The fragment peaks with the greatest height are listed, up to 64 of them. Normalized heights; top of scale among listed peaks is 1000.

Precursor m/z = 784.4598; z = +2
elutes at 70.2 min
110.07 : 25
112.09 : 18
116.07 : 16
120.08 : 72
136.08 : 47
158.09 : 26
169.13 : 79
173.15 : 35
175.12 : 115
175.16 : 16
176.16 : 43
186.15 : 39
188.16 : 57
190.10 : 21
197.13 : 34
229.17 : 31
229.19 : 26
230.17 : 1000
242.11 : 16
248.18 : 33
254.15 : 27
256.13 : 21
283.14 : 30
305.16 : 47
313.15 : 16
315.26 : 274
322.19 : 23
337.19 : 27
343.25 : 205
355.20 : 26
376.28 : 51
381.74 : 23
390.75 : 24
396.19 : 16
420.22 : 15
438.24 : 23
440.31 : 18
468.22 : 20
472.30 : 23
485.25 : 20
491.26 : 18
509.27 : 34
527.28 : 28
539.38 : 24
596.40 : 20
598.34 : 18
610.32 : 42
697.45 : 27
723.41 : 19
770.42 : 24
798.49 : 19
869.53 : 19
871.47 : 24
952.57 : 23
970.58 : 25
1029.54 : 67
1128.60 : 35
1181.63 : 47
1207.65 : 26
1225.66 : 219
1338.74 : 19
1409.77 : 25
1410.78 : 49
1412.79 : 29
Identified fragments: y(1)+ +R at 175.12; y(2)+ +F at 322.19; y(3)+ +Y at 485.25; y(4)+ +L at 598.34; y(6)+ +AT at 770.42; y(7)+ +T at 871.47; y(9)+ +GT at 1029.54; y(10)+ +V at 1128.60; y(11)+ +P at 1225.66; b(1)+ +[+229.1629]-L at 343.25; b(2)+ +P at 440.31; b(3)+ +V at 539.38; b(4)+ +G at 596.40; b(5)+ +T at 697.45; b(6)+ +T at 798.49; b(7)+ +A at 869.53; b(8)+ +T at 970.58; y(1)-NH3+ at 158.09; y(2)-NH3+ at 305.16; y(3)-NH3+ at 468.22; y(11)-H2O+ at 1207.65; b(8)-H2O+ at 952.57; a(1)+ at 315.26; int. PV-CO at 169.13; int. PV at 197.13; int. PVG at 254.15; int. PVGT at 355.20; int. PVGTTA at 527.28; imm. R-NH3 at 112.09; imm. F at 120.08; imm. Y at 136.08; cleaved tag at 230.17
Sequence: [+229.1629]-LPVGTTATLYFR
Confidence: 99%
Could also be: none found
Elemental formula: C71[13C]4H119N16[15N]O19
Monoisotopic mass: 1566.8973 Da
Precursor mass error: +5.0 ppm
Matched intensity: 75%
Bond coverage: 11 of 11
Protein's organism: Mus musculus
Observed mass: 1566.905 Da

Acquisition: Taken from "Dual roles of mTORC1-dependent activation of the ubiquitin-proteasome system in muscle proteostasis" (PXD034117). Taxon: Mus musculus. Experimental condition: material: skeletal muscle. The protein sample was treated with trypsin for digestion. The instrument in this experiment was Q Exactive HF.